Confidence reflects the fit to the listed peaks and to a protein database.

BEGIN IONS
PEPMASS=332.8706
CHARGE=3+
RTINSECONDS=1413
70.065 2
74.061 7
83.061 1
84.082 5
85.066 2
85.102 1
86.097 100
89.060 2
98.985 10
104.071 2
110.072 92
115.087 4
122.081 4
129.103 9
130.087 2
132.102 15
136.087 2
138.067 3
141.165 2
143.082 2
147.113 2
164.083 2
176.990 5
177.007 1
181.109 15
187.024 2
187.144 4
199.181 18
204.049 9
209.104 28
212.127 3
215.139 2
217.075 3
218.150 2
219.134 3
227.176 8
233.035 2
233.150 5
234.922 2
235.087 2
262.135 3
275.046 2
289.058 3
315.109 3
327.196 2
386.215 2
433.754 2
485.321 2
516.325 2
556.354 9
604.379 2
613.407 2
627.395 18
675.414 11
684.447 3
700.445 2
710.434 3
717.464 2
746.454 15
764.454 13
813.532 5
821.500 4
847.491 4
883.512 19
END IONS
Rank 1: HAASRIKTI (confident, 99%)
PTMs: none
Molecular formula: C43H77N15O12
Theoretical neutral mass: 995.5876 Da
Precursor mass error: +2.4 ppm
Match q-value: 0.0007
Protein match: E3 ubiquitin-protein ligase RNF103 (RNF103, O00237)
Position in protein: 209-217
Species: Homo sapiens
Observed mass: 995.590 Da
Stretches of unproven order: H1-A2, S4-K7
Peaks accounted for:
- 74.061: imm. T
- 84.082: imm. K-NH3
- 86.097: imm. L/I
- 110.072: imm. H
- 115.087: int. AA-CO
- 132.102: y1
- 143.082: int. AA
- 181.109: a2
- 209.104: b2
- 215.139: y2-H2O
- 233.150: y2
- 327.196: precursor-NH3+++
- 386.215: int. AASR
- 485.321: int. SRIK
- 613.407: y5-NH3
- 717.464: y6
- 764.454: b7
- 847.491: b8-H2O

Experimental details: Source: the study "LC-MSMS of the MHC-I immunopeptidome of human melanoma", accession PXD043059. organism=Homo sapiens. The sample: extract: MHC class I immunoprecipitated peptides. These are peptides measured without any protease digest. Analysis was carried out on orbitrap.